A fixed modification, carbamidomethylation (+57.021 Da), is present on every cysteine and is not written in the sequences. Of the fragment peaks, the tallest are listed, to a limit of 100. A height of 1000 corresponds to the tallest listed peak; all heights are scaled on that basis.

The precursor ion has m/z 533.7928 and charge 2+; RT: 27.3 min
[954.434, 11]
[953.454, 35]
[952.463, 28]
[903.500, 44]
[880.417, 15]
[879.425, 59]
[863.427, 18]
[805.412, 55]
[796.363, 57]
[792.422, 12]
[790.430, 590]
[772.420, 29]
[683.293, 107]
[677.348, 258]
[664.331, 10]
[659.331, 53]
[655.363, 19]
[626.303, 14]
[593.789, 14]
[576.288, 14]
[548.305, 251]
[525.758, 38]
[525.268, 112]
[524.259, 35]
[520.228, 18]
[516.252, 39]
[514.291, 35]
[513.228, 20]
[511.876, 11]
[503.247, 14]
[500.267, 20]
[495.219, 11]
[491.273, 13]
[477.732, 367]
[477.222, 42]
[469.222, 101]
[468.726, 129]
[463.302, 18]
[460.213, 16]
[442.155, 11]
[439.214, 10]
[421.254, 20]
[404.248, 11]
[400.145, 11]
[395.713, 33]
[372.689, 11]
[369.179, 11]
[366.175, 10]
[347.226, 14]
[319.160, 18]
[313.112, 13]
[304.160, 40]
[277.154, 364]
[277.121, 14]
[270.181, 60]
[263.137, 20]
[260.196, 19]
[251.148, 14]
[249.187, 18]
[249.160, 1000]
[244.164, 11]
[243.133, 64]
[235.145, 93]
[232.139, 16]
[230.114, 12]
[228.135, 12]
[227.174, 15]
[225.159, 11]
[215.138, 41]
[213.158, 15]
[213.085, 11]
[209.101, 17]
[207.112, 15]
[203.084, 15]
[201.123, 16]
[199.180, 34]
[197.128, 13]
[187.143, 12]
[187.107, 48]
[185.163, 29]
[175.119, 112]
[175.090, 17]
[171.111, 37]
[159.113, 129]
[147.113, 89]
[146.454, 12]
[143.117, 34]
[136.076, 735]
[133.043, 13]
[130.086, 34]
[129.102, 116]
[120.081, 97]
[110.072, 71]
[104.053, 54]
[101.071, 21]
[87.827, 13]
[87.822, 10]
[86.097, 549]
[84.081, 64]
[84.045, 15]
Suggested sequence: YIIEGSGSLK
Match probability: 99%
Competing matches: none in contention
Elemental formula: C48H79N11O16
Intensity explained: 62%
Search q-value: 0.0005
Taxon: Psylliodes chrysocephalus
Precursor neutral mass: 1065.571 Da
Marked peaks: 84.045 imm E-H2O; 84.081 imm K-NH3; 86.097 imm L/I; 129.102 y1-H2O; 130.086 y1-NH3; 136.076 imm Y; 147.113 y1; 199.180 int. II-CO; 201.123 int. SL; 215.138 int. IE-CO; 227.174 int. II; 243.133 int. IE; 249.160 a2; 260.196 y2; 277.154 b2; 347.226 y3; 395.713 y8^2; 404.248 y4; 491.273 y5; 548.305 y6; 659.331 y7-H2O; 677.348 y7; 772.420 y8-H2O; 790.430 y8; 903.500 y9

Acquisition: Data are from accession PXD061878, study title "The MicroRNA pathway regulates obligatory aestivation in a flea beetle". In terms of species, the sample is from Psylliodes chrysocephalus. Sample details: material: whole body, adult females (pool of 4). Digestion was done with trypsin. The peptide ions were fragmented by HCD; the mass spectrometer was Q Exactive.